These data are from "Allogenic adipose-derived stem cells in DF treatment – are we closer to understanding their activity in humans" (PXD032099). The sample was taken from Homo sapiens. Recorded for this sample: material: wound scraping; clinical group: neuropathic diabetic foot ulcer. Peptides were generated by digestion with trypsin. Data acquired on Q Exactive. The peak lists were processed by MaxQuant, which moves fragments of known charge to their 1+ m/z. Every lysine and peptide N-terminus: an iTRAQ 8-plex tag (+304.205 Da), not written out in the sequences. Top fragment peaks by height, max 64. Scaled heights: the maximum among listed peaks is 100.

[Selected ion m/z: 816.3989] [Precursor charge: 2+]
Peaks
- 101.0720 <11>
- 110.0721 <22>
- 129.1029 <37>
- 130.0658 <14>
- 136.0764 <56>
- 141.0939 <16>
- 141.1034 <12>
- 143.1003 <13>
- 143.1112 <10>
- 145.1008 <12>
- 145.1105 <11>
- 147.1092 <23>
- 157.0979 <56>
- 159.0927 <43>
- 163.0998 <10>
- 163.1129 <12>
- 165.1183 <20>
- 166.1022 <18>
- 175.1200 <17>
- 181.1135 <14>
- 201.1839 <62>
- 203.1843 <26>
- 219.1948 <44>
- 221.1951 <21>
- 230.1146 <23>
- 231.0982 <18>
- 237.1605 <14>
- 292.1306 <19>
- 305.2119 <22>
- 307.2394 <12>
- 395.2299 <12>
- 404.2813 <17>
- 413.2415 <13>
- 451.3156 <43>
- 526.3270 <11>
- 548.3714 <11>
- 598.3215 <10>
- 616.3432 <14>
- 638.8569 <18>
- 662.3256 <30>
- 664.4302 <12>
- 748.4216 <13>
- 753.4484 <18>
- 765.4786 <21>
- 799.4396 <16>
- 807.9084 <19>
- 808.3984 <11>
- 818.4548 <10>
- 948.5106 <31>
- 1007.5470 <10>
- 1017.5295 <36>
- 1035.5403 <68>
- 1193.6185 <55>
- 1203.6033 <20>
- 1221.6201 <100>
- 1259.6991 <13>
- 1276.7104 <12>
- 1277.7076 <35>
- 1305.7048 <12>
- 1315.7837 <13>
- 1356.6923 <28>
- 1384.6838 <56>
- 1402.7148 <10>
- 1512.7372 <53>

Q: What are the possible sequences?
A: SRAEAESWYQT
Reliability: 98%

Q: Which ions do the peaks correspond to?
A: {"748.4216": "b4+", "948.5106": "b6+", "1035.5403": "b7+", "1221.6201": "b8+", "1384.6838": "b9+", "1512.7372": "b10+", "230.1146": "y2-H2O+", "231.0982": "y2-NH3+", "1017.5295": "b7-H2O+", "1203.6033": "b8-H2O+", "1007.5470": "a7+", "1193.6185": "a8+", "1356.6923": "a9+", "101.0720": "imm Q", "136.0764": "imm Y", "159.0927": "imm W", "305.2119": "cleaved tag"}

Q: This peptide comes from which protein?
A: Keratin, type II cytoskeletal 75 (KRT75, O95678), residues 334 to 344; number of other genes with the same peptide: 3.

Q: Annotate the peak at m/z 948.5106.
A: m/z 948.5106 corresponds to b6+, i.e. the first 6 residues (SRAEAE), charge 1+.

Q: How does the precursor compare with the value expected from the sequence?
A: The expected m/z is 816.4020, making the error -3.8 ppm.